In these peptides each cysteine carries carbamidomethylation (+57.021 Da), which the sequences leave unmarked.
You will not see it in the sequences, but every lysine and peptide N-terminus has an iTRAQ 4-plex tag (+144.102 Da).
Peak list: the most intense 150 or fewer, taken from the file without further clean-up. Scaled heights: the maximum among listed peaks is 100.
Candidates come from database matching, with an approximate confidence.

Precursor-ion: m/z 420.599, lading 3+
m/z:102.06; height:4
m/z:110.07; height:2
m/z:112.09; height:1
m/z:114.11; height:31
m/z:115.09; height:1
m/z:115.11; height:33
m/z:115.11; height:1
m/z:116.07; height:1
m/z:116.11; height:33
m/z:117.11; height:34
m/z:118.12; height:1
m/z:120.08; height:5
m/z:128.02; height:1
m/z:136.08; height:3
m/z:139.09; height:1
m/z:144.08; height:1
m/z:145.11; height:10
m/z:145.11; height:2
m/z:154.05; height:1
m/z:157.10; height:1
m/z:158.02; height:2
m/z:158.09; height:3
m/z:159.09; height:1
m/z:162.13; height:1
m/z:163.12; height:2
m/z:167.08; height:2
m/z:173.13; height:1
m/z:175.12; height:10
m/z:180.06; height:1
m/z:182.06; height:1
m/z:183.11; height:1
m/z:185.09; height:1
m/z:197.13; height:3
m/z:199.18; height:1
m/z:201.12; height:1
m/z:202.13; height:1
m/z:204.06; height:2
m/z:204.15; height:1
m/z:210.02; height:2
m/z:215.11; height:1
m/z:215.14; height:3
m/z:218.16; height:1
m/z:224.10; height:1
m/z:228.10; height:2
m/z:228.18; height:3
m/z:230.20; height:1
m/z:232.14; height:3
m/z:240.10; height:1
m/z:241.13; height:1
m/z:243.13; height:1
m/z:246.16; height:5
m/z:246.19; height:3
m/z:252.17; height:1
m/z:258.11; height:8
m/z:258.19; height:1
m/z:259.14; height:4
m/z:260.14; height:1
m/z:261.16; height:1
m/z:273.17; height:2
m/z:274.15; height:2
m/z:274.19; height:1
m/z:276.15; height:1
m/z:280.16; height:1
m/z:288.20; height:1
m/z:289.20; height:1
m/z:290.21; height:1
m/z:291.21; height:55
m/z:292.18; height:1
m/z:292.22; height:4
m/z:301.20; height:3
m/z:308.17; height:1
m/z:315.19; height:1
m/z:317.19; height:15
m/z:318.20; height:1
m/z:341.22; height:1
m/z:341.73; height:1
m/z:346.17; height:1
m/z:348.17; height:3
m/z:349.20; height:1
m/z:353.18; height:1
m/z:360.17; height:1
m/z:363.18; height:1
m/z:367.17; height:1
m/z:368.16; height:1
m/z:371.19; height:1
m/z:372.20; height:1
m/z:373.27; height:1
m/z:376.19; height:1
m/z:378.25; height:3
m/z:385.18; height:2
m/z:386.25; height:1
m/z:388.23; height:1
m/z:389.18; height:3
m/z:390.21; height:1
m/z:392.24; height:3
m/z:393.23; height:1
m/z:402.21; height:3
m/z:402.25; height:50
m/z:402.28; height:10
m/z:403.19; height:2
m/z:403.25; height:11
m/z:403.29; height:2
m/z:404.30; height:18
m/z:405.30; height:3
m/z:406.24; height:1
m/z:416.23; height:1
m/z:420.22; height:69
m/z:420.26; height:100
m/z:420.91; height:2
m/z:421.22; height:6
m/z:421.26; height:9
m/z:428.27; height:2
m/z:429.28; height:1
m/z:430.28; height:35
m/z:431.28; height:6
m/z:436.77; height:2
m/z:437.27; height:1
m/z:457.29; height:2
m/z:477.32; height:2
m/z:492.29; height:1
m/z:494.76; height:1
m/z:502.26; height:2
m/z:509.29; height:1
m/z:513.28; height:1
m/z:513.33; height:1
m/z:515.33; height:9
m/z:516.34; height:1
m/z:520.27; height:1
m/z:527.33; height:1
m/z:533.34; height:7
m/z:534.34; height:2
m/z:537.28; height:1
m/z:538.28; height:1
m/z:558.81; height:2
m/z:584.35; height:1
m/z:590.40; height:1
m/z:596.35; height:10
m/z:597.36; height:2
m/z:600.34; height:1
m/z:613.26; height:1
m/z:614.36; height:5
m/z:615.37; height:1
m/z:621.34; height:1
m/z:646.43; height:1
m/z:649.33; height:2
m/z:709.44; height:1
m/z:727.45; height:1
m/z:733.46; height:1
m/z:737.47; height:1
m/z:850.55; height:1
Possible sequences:
#1 TALPSLELK: confident
Molecular formula: C52[13C]6H102N12[15N]2O16; Theoretical neutral mass: 1258.7740 Da; Backbone bonds with an ion: 8 of 8; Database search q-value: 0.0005; Protein: ATP synthase subunit s, mitochondrial (Dmac2l, Q9CRA7); Position in protein: 188-196; Organism: Mus musculus; Observed mass: 1258.775 Da
Ions assigned:
m/z 291.21: y1
m/z 404.30: y2
m/z 533.34: y3
m/z 646.43: y4
m/z 733.46: y5
m/z 246.16: b1
m/z 317.19: b2
m/z 430.28: b3
m/z 527.33: b4
m/z 614.36: b5
m/z 727.45: b6
m/z 274.19: y1-NH3
m/z 515.33: y3-H2O
m/z 596.35: b5-H2O
m/z 709.44: b6-H2O
m/z 218.16: a1
m/z 289.20: a2
m/z 402.28: a3
m/z 157.10: int PS-CO
m/z 167.08: int PS-H2O
m/z 173.13: int SL-CO
m/z 183.11: int SL-H2O
m/z 185.09: int PS
m/z 201.12: int SL
m/z 215.14: int LE-CO
m/z 243.13: int LE
m/z 102.06: immonium E
m/z 145.11: cleaved tag
m/z 114.11: reporter ion
m/z 115.11: reporter ion
m/z 115.11: reporter ion
m/z 116.11: reporter ion
m/z 117.11: reporter ion
m/z 118.12: reporter ion iso1
m/z 292.22: y1 iso1
m/z 318.20: b2 iso1
m/z 403.29: a3 iso1
m/z 405.30: y2 iso1
m/z 431.28: b3 iso1
m/z 516.34: y3-H2O iso1
m/z 534.34: y3 iso1
m/z 597.36: b5-H2O iso1
m/z 615.37: b5 iso1

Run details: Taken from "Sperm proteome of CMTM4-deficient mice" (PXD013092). The sample is from Mus musculus. Sample conditions: material: sperm; itraq mix: Cmtm4 knockout and wild type. Peptides were produced with trypsin as the protease. Instrument: Q Exactive.